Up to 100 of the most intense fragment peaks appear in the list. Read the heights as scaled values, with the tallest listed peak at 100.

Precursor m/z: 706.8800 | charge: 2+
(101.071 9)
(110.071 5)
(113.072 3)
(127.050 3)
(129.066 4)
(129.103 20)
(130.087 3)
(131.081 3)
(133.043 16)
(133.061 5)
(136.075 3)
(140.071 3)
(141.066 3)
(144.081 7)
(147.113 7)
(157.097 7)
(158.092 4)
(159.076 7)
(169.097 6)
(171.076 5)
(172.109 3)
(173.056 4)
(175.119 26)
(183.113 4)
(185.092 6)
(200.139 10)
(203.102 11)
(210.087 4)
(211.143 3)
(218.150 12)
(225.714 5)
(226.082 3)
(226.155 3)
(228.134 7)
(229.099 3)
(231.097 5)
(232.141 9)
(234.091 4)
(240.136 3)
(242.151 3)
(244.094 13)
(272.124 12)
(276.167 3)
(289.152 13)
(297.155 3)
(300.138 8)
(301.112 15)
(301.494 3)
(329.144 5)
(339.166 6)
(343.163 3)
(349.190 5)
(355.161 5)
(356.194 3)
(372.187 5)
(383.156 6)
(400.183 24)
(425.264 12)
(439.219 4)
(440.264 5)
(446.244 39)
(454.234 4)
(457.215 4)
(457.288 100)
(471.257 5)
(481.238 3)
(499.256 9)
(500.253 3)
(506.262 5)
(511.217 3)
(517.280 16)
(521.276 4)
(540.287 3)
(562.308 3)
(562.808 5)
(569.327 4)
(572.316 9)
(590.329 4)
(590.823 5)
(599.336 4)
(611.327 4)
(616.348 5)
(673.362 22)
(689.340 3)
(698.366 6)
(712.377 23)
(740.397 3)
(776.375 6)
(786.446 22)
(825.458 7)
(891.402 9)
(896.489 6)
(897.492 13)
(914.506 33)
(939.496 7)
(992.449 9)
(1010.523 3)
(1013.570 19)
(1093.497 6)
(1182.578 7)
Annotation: 101.071 imm. Q | 129.103 a2 | 157.097 b2 | 158.092 y1-NH3 | 173.056 internal-GD | 175.119 y1 | 200.139 internal-QV-CO | 226.155 internal-PK | 228.134 internal-QV | 232.141 y2 | 242.151 internal-QL | 244.094 internal-DQ | 272.124 b3 | 301.112 internal-GDQ | 343.163 internal-DQV | 356.194 internal-QVQ | 372.187 a4 | 383.156 b4-NH3 | 400.183 b4 | 440.264 y4-NH3 | 457.288 y4 | 471.257 a5 | 481.238 b5-H2O | 499.256 b5 | 562.808 y10-NH3++ | 572.316 y5 | 673.362 y6 | 698.366 p-NH3++ | 740.397 b7 | 786.446 y7 | 896.489 y8-H2O | 914.506 y8 | 1013.570 y9
Ranking:
- VGDQVQLTDPKGR - 0.99
Chemical formula: C59H101N19O21
Calculated mass: 1411.7419 Da
Error: +2.5 ppm
Matched intensity: 51%
Bond coverage: 10 of 12
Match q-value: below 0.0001
Neutral mass: 1411.745 Da
Residues the ladder does not order: V1-G2, P10-K11
Apparently also in the isolation window: TEDGANITADHIR, charge 2, m/z 706.84; its peaks: 231.097 b2 | 425.264 y3 | 540.287 y4 | 611.327 y5 | 712.377 y6 | 825.458 y7 | 939.496 y8

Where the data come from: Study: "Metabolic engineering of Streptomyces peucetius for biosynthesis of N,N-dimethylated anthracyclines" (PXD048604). Derived from Streptomyces peucetius subsp. caesius. Proteins were subjected to digestion with trypsin. The mass spectrometer used was Q Exactive HF, with HCD as the fragmentation method.